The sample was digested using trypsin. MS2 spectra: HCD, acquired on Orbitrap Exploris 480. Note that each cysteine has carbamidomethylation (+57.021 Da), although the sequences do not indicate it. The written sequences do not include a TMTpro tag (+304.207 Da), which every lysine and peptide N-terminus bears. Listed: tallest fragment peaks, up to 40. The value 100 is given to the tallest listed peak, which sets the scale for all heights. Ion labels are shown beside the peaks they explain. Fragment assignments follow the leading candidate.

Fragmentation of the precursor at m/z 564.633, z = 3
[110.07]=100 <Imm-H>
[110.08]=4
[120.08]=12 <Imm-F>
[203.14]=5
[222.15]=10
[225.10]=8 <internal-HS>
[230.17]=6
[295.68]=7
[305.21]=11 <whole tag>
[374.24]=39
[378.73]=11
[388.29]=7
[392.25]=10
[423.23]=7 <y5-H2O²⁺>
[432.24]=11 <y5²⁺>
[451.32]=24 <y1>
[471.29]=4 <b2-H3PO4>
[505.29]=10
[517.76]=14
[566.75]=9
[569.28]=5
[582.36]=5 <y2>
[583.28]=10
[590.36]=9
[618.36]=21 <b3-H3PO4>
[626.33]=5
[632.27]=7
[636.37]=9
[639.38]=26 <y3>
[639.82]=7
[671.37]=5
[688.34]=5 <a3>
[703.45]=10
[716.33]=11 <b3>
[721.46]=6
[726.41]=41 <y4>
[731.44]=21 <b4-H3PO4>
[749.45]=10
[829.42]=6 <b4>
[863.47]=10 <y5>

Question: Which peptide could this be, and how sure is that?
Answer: S[Phospho]PFLHSGMK
Conf.: almost certain, 99%

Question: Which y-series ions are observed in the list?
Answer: y1, y2, y3, y4 and y5.

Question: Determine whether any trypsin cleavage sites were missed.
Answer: Zero missed sites.

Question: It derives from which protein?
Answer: AT-rich interactive domain-containing protein 1A (ARID1A, O14497), residues 1604 to 1612.